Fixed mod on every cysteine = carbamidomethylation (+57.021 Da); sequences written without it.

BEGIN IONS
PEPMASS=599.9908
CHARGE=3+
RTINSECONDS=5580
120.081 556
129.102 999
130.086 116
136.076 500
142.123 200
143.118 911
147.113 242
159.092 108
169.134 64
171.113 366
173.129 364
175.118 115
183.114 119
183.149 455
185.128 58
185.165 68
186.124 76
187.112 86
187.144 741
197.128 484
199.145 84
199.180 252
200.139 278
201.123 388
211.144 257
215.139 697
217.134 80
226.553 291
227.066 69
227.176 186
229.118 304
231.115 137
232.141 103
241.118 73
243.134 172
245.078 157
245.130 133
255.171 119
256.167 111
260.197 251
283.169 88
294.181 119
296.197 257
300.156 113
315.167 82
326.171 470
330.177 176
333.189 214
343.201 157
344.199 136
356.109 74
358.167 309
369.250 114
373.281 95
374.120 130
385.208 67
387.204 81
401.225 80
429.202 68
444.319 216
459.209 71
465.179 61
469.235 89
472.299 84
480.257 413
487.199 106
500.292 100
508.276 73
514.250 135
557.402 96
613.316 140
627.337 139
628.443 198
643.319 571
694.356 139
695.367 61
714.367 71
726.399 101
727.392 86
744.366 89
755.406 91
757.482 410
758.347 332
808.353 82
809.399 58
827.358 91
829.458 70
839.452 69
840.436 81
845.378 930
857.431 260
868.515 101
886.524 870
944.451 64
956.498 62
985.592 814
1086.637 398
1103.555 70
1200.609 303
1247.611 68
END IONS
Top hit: GLEVAKPFVYWDVFK (very high, 99%)
Elemental formula: C90H128N18O21; Calculated monoisotopic mass: 1796.9501 Da; Matched intensity: 24%; Bond coverage: 9 of 14; Residues whose order the peaks leave open: G1-L2, V4-K6, F8-Y10
Ions assigned: 120.081 imm. F, 129.102 y1-H2O, 130.086 y1-NH3, 136.076 imm. Y, 143.118 a2, 147.113 y1, 159.092 imm. W, 171.113 b2, 197.128 y3^2, 294.181 y2, 300.156 b3, 344.199 int(PFV), 465.179 int(YWD), 508.276 y4, 694.356 y5, 1103.555 y8, 1200.609 y9
Probable co-eluting peptide: ITVEEAIAILK (2+, m/z 600.37): 215.139 b2, 260.197 y2, 373.281 y3, 444.319 y4, 557.402 y5, 628.443 y6, 757.482 y7, 886.524 y8, 985.592 y9, 1086.637 y10

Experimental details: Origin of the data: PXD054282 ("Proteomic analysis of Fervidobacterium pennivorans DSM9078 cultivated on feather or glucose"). Source organism: Fervidobacterium pennivorans DSM 9078. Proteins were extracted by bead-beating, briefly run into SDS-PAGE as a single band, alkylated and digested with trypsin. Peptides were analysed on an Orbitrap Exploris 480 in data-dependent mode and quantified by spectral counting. The sample: strain: DSM 9078; genome: CP003260. The digest was prepared with trypsin. Instrument = Orbitrap Exploris 480.